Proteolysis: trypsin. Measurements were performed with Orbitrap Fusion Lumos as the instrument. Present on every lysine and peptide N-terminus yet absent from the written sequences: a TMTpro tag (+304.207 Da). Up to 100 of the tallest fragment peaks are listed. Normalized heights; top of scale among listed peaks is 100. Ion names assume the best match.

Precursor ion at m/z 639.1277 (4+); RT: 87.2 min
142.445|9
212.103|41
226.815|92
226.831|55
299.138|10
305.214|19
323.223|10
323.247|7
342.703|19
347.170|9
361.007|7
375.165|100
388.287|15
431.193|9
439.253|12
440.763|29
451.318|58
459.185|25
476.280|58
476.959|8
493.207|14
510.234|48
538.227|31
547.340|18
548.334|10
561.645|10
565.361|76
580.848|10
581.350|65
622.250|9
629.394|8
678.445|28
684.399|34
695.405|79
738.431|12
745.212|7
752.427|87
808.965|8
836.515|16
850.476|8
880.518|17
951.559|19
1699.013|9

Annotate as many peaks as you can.
451.318 y1 +K; 565.361 y2 +N; 678.445 y3 +L; 836.515 y5 +SA; 547.340 b2 +EL; 684.399 b3 +H; 342.703 b3(2+); 880.518 b5 +PV; 440.763 b5(2+); 951.559 b6 +A; 476.280 b6(2+); 581.350 b8(2+) +PL; 695.405 b10(2+) +LD; 752.427 b11(2+) +N; 808.965 b12(2+) +L; 548.334 y2-17; 439.253 internal-PLLD; 305.214 tag ion

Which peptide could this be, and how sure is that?
ELHPVAPLLDNLTSALNK (99%)

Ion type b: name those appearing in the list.
b2, b3, b5, b6, b8, b10, b11 and b12.